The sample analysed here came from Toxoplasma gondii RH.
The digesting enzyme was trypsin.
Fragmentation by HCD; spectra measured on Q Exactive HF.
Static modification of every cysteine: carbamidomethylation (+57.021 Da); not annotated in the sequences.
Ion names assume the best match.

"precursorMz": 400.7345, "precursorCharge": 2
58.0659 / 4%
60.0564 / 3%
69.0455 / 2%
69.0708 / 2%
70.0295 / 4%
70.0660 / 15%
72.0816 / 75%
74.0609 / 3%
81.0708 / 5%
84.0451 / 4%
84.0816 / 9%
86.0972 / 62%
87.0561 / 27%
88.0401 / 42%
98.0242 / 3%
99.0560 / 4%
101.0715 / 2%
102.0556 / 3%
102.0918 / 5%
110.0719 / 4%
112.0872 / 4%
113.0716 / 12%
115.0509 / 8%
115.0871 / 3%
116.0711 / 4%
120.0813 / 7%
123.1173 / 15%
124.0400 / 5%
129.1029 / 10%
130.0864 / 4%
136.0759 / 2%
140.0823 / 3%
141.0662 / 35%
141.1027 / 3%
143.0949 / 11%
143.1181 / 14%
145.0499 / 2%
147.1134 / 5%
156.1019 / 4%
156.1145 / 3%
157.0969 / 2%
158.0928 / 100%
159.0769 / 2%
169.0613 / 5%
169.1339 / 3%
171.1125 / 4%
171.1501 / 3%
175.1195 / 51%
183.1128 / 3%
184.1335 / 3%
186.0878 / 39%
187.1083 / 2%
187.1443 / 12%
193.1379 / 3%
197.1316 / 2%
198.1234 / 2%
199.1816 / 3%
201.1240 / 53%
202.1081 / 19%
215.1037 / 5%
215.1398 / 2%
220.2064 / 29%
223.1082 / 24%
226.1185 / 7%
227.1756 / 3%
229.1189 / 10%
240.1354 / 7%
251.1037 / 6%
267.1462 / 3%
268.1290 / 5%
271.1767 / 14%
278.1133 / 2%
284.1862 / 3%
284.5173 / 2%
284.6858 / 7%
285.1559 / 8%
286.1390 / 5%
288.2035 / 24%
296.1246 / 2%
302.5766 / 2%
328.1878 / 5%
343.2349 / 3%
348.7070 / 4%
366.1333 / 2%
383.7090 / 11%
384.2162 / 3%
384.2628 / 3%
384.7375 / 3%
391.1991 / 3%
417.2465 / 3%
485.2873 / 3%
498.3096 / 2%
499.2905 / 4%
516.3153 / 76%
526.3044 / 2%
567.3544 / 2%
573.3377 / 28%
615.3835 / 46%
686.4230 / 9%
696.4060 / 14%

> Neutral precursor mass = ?
Multiplying (m/z − 1.00728) by 2 gives a neutral mass of 799.454 Da.

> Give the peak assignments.
72.0816 (imm(V)), 86.0972 (imm(L/I)), 87.0561 (a1+), 88.0401 (imm(D)), 112.0872 (imm(R-NH3)), 143.1181 (int. AV-CO), 158.0928 (a2+), 169.0613 (b2-NH3+), 171.1125 (int. AV), 175.1195 (y1+), 186.0878 (b2+), 201.1240 (int. LD-CO), 229.1189 (int. LD), 267.1462 (b3-H2O+), 268.1290 (b3-NH3+), 271.1767 (y2-NH3+), 285.1559 (b3+), 288.2035 (y2+), 328.1878 (int. VLD), 498.3096 (y4-H2O+), 499.2905 (y4-NH3+), 516.3153 (y4+), 615.3835 (y5+), 686.4230 (y6+)

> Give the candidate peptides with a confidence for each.
1) NAVLDLR | highly likely, 95%

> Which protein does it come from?
Uncharacterized protein (BN1205_048940, A0A0F7UYF6), residues 616 to 622 (not unique: other genes encoding it, 1).